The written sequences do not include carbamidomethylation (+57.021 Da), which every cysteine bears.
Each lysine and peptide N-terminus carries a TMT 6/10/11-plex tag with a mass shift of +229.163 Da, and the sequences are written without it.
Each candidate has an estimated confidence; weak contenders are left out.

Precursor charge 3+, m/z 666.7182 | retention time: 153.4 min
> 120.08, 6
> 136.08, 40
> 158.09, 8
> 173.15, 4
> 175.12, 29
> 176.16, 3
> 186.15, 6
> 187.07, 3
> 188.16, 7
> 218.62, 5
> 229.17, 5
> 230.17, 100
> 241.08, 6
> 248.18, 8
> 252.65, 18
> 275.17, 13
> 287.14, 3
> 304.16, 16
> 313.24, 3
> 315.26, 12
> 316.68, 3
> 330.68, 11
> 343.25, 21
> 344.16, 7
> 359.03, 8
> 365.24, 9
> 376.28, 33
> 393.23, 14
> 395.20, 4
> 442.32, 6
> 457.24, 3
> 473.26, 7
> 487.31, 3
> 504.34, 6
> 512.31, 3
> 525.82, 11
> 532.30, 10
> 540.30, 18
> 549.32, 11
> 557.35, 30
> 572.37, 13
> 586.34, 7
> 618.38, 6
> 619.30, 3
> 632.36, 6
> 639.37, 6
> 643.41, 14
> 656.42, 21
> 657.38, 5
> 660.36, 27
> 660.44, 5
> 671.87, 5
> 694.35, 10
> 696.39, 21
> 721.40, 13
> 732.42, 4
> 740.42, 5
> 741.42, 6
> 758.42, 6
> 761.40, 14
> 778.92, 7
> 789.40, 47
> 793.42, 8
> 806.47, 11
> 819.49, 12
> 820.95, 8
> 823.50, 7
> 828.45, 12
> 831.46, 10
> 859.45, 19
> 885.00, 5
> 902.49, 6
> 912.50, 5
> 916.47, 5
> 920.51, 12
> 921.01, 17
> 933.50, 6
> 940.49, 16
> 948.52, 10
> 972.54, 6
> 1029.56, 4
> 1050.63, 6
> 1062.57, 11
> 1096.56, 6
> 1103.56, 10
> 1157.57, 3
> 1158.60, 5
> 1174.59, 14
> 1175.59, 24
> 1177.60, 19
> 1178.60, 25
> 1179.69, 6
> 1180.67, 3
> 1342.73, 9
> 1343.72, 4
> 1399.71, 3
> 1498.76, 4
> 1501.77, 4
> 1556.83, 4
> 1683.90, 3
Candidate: IVDVYENLYAGRK
Probability: 99%
Mods: only the fixed ones
Calculated monoisotopic mass: 1997.1352 Da
Explained intensity: 37%
Bond coverage: 10 of 12
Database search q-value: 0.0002
Source protein: MAP kinase-activated protein kinase 2 (MAPKAPK2, P49137)
Position in protein: 120-132
Taxon: Homo sapiens
Ion assignments: 230.17 is whole tag; 136.08 is immonium Y; 376.28 is y1; 557.35 is b3; 656.42 is b4; 343.25 is b1; 643.41 is y4-17; 721.40 is y10^2; 572.37 is y3-17; 828.45 is y12^2; 819.49 is b5; 315.26 is a1; 1062.57 is b7; 806.47 is y5-17; 525.82 is y7^2; 948.52 is b6; 1342.73 is y9; 778.92 is y11^2; 823.50 is y5; 442.32 is b2; 1050.63 is y7; 660.44 is y4; 671.87 is y9^2; 1556.83 is y11

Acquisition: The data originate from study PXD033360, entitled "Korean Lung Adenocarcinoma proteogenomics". The specimen is from Homo sapiens. Sample conditions: material: lung tissue; clinical group: never-smoker lung adenocarcinoma without EGFR or ALK alteration; extract: tryptic peptides, high-pH reversed-phase fraction, global proteome; fraction: 16. Enzymatic digestion was performed using trypsin. Peptides were fragmented with HCD and the spectra were recorded on Q Exactive.